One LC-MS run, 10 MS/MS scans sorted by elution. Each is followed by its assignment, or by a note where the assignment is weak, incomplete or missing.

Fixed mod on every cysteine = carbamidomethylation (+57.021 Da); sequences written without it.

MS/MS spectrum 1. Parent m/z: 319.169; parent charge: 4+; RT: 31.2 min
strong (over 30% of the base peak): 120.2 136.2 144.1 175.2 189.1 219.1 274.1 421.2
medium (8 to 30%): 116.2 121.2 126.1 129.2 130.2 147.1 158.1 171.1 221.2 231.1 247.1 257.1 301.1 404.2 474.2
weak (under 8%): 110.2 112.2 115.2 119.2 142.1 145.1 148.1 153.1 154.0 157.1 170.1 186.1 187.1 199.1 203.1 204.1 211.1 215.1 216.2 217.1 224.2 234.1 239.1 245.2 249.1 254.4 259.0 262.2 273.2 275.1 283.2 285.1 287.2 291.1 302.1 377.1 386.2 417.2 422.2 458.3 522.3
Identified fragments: none
Proposed sequence: unknown

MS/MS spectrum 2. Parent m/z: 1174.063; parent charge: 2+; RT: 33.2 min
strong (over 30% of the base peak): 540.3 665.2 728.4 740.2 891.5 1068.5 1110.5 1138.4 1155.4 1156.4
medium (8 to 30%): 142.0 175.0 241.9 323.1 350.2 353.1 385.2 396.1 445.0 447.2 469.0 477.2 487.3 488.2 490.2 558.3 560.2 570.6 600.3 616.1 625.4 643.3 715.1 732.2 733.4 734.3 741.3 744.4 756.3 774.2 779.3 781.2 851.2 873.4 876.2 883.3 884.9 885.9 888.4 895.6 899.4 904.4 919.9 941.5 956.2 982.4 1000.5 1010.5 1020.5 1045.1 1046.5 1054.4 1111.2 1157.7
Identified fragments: none
Proposed sequence: unassigned

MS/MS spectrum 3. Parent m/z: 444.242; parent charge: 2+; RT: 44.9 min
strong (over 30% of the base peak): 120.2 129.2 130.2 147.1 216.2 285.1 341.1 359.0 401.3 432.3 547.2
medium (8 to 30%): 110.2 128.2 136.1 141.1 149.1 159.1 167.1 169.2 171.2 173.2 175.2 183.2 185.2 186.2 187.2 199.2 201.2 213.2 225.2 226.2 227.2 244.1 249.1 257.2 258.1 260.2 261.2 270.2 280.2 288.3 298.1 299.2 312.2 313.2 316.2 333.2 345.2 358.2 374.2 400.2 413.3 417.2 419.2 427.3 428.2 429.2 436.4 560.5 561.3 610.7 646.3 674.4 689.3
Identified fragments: none
Proposed sequence: unknown

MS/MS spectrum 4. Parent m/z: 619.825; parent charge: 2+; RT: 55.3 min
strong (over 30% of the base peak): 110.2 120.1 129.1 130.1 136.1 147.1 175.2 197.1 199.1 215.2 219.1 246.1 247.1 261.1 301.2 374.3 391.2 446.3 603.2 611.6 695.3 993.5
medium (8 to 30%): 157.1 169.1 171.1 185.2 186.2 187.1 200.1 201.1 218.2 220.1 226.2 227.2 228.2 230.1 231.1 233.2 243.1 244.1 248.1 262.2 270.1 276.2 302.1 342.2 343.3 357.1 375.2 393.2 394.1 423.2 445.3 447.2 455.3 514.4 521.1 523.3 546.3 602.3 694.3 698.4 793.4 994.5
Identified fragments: none
Proposed sequence: no confident match

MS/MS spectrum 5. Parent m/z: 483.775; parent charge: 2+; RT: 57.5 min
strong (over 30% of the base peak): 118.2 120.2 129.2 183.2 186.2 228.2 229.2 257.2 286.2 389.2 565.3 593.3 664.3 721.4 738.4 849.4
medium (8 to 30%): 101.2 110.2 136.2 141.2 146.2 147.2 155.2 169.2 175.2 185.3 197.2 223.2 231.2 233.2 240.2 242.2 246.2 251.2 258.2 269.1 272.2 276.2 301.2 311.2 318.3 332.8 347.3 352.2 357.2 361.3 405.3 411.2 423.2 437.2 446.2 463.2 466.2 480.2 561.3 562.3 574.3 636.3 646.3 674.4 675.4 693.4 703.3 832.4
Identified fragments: [(593.3, "b5+"), (118.2, "y1+"), (664.3, "b6+"), (120.2, "immonium F"), (721.4, "b7+"), (849.4, "b8+"), (423.2, "b3+"), (101.2, "a1+"), (480.2, "b4+"), (357.2, "y4-NH3+"), (405.3, "b3-H2O+"), (276.2, "b2+"), (246.2, "y2+"), (463.2, "b4-NH3+"), (693.4, "a7+"), (832.4, "b8-NH3+"), (703.3, "b7-H2O+"), (646.3, "b6-H2O+")]
Proposed sequence: KFFGLAGQV
Match confidence: 0.95
Chemical formula: C47H71N11O11; Bonds covered: 7 of 8

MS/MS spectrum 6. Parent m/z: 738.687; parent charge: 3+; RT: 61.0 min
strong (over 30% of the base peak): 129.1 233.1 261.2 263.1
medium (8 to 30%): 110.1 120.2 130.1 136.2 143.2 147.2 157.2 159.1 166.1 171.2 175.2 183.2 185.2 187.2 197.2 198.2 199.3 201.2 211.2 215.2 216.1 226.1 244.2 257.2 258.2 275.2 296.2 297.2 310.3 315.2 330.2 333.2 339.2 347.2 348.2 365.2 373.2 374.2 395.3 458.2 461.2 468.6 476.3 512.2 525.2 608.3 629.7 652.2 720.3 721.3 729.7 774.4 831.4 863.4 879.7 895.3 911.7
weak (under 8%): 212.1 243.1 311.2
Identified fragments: none
Proposed sequence: no confident match

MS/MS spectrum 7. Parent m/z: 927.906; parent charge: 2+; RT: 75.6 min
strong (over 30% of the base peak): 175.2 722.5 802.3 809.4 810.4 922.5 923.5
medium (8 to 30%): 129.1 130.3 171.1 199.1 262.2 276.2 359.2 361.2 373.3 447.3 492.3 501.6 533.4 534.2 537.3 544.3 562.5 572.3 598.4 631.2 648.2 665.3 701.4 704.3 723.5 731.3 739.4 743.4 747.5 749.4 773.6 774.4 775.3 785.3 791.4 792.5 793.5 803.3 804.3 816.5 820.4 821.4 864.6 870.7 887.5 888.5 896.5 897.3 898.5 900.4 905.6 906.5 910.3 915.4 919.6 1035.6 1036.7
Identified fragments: none
Proposed sequence: unknown

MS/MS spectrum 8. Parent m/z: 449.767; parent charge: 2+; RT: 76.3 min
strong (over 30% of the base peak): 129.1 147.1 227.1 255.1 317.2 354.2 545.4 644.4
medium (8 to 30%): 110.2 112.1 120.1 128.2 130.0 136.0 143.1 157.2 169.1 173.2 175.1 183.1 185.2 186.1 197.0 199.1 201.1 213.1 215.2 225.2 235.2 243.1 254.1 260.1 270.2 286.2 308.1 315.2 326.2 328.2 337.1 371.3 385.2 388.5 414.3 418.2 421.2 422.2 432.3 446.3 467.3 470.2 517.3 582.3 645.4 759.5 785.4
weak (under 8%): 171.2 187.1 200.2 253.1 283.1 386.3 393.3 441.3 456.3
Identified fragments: none
Proposed sequence: not identified

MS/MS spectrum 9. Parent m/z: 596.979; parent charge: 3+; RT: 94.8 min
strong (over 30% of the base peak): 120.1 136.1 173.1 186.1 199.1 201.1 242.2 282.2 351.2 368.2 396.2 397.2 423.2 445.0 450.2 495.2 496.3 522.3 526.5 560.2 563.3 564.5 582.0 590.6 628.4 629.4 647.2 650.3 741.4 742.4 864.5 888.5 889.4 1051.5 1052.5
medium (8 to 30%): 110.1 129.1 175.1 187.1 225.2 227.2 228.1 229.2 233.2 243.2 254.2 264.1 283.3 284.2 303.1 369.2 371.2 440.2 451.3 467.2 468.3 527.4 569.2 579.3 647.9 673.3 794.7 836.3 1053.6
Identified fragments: none
Proposed sequence: no reliable match

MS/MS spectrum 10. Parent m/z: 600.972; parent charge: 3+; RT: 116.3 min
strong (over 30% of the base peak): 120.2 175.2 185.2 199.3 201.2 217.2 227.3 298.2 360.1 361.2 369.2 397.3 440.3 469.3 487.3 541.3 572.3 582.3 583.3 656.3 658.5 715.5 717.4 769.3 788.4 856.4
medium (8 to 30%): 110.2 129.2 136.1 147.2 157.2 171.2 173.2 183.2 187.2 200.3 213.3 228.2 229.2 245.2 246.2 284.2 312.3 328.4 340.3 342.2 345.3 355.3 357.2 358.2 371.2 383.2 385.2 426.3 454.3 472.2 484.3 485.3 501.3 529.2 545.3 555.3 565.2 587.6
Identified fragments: none
Proposed sequence: no peptide assigned

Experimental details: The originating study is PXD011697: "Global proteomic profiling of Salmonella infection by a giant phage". The material is from Salmonella phage SPN3US. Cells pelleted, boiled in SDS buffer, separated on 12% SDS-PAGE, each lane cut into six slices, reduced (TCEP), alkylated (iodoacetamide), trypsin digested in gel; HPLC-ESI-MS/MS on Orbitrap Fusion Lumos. Sample details: material: cells; medium: M9CA medium with glucose. The protein sample was treated with trypsin for digestion. Instrument | Orbitrap Fusion Lumos. Fragment tolerance: 0.5 m/z.